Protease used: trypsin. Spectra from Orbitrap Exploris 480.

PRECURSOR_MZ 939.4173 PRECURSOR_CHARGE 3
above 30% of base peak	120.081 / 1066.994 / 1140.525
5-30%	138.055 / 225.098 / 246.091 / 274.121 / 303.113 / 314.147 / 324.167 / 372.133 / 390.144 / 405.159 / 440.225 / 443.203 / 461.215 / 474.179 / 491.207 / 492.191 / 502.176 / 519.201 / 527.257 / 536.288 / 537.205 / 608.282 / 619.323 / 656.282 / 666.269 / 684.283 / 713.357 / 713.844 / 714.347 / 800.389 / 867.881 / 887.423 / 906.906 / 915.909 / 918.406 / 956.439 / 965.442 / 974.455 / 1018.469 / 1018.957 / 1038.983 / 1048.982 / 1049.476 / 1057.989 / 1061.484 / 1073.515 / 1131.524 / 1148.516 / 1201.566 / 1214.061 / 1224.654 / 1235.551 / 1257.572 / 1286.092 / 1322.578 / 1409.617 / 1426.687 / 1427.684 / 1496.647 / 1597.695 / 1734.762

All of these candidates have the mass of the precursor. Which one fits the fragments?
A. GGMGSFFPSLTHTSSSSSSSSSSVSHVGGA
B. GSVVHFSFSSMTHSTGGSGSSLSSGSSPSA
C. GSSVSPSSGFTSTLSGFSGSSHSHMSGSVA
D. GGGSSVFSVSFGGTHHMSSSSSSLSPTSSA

A
b and y ions matched to peaks: 26 for A, 1 for B, 0 for C and 0 for D.

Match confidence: 99%
Assignments:
y5	440.225
y6	527.257
y8	713.357
y9	800.389
y10	887.423
y11	974.455
y12	1061.484
y13	1148.516
y14	1235.551
y15	1322.578
y16	1409.617
y17	1496.647
y18	1597.695
y19	1734.762
y19++	867.881
y20++	918.406
y22++	1018.469
y23++	1066.994
y24++	1140.525
y25++	1214.061
y26++	1257.572
y27++	1286.092
b3	246.091
b4	303.113
b5	390.144
b7	684.283
y11-H2O	956.439
y23-H2O++	1057.989
y24-H2O++	1131.524
b5-H2O	372.133
b6-H2O	519.201
b7-H2O	666.269
a7	656.282
SH internal	225.098
VSH internal	324.167
F immonium	120.081